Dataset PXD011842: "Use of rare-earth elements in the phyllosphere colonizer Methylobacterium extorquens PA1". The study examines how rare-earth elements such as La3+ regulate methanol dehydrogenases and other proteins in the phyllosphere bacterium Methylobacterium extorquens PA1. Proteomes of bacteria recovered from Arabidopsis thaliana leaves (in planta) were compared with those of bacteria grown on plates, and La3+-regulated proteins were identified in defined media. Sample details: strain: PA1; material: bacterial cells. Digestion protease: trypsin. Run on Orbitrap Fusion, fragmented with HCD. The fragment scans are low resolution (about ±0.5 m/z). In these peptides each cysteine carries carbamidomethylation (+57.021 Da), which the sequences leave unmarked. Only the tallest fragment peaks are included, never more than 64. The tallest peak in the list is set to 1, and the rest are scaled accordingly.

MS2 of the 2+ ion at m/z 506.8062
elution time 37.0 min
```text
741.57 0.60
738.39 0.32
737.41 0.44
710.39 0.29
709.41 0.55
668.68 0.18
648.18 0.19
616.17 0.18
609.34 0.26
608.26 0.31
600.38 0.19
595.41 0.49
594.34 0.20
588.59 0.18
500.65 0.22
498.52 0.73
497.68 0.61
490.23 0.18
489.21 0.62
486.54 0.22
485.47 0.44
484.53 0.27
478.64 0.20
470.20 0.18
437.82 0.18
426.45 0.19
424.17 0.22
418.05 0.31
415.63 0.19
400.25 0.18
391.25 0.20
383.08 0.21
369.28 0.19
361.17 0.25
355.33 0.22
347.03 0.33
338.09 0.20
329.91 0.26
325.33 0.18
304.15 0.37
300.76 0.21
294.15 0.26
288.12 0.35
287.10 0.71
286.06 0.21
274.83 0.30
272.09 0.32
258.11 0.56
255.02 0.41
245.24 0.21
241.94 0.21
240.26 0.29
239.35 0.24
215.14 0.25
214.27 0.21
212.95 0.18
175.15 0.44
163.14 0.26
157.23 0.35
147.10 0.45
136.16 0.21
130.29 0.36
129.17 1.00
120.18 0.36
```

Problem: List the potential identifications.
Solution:
#1 FRNPILPR (very strong, 98%)

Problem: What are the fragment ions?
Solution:
- y1, 175.15
- y2, 272.09
- b2-H2O, 286.06
- b2-NH3, 287.10
- b2, 304.15
- y6++, 355.33
- b3-H2O, 400.25
- b3, 418.05
- prec-H2O++, 497.68
- y5, 595.41
- y6, 709.41
- y6 iso1, 710.39
- b6, 741.57

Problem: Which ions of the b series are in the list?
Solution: b2, b3 and b6.

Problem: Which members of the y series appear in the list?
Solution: y1, y2, y5 and y6.

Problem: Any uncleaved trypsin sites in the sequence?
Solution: Total missed: 1 (after R2).